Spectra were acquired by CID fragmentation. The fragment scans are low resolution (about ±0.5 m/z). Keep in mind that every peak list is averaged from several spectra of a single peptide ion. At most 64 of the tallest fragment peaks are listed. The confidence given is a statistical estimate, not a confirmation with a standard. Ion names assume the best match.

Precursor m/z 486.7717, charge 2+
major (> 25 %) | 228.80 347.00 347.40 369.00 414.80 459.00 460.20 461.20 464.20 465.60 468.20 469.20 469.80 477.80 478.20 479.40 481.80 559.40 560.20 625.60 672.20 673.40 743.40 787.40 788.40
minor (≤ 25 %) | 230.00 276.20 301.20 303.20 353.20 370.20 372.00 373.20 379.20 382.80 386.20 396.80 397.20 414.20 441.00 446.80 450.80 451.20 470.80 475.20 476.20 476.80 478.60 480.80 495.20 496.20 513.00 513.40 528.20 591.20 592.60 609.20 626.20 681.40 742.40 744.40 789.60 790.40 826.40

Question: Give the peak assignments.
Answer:
  276.20 y2
  301.20 b3
  347.00 y3
  397.20 b4-NH3
  414.20 b4
  460.20 y4
  461.20 y4 iso1
  477.80 p-H2O 2+
  495.20 b5-H2O
  496.20 b5-NH3
  513.40 b5
  559.40 y5
  609.20 b6-NH3
  626.20 b6
  672.20 y6
  787.40 y7
  788.40 y7 iso1
  826.40 b8

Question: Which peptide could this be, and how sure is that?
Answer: ANDLVIAEK
Est. probability: 0.99

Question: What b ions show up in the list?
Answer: b3, b4, b5, b6 and b8.

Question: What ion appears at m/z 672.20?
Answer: The ion at m/z 672.20 is y6, corresponding to the last 6 residues (LVIAEK), charge 1+.

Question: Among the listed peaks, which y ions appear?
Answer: y2, y3, y4, y5, y6 and y7.